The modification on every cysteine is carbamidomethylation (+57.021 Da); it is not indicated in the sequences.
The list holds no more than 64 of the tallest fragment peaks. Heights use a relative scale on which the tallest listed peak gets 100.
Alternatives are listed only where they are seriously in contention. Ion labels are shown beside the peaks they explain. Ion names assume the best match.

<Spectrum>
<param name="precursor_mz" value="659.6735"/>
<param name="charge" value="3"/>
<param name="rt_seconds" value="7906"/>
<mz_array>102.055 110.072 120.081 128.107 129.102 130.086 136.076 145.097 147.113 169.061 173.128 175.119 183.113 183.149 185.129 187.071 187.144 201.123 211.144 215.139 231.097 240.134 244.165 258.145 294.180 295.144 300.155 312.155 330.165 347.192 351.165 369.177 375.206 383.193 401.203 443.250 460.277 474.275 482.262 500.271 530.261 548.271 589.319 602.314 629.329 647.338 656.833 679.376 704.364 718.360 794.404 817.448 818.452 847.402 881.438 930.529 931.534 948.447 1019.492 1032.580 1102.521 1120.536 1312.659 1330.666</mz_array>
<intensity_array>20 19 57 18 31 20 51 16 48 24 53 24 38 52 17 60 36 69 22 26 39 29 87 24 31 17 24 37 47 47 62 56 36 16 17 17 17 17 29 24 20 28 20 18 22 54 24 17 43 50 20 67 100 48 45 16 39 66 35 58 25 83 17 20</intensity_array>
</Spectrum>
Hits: unknown
Precursor neutral mass: 1975.999 Da

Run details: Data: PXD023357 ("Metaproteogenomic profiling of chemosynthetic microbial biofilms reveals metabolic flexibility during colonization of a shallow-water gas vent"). Sample conditions: organism: microbial mat metagenome (Epsilon- and Gammaproteobacteria); material: filamentous microbial biofilm; setting: shallow-water marine gas vent, about 3 m depth; extract: total protein, Laemmli buffer and urea, in-gel trypsin digest; method: label-free nanoLC-MS/MS, C18, Q Exactive HF, data-dependent acquisition. Protein digestion was performed with trypsin.